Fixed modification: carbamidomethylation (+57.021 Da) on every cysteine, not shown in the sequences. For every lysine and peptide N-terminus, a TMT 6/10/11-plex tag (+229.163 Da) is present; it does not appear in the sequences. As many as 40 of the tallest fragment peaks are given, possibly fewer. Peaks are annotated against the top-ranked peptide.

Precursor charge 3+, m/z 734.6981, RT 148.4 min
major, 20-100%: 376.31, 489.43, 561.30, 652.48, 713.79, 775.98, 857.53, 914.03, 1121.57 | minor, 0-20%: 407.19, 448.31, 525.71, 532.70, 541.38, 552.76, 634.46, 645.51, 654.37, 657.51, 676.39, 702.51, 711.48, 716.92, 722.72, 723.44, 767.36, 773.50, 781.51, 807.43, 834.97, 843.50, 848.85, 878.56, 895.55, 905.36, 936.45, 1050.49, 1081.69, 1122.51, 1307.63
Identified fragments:
376.31 y1
489.43 y2
652.48 y3
781.51 y4
895.55 y5
448.31 y5^2
1081.69 y6
541.38 y6^2
676.39 b4
807.43 b5
936.45 b6
1050.49 b7
525.71 b7^2
1121.57 b8
561.30 b8^2
1307.63 b9
654.37 b9^2
711.48 b10^2
775.98 b11^2
857.53 b12^2
914.03 b13^2
878.56 y5-17
645.51 b9-18^2
702.51 b10-18^2
848.85 b12-18^2 or b12-17^2
1122.51 b8 13C
Top candidate: ESTEMENAWNEYLK
Conf.: almost certain, 99%
Other possibilities: n/a
Theoretical neutral mass: 2201.0716 Da
Precursor error: +0.4 ppm
Explained intensity: 73%
Backbone bonds with an ion: 10 of 13
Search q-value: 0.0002
Measured neutral mass: 2201.072 Da
Residues the ladder does not order: E1-E4

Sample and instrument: The sample was sourced from Homo sapiens. Enzyme used for proteolysis: trypsin. The measurements used Orbitrap Fusion Lumos as the mass spectrometer and CID for fragmentation. MS2 resolution: low (0.5 m/z tolerance).